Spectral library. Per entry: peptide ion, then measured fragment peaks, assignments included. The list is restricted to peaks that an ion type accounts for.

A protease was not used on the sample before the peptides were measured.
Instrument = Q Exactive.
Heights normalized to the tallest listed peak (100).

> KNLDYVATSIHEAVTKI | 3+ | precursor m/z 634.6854
226.1186(28) [b2-17];
243.1457(18) [b2];
260.1970(26) [y2];
339.2026(17) [b3-17];
343.1608(18) [int. NLD];
361.2436(25) [y3];
437.2153(23) [int. HEAV];
621.8263(21) [b11(2+)];
686.3480(52) [b12(2+)];
721.8698(100) [b13(2+)];
733.3870(48) [b6];
771.4029(22) [b14(2+)];
797.4532(46) [y7];
804.4280(24) [b7];
1169.6465(24) [y11]
Estimated confidence: confident, 99%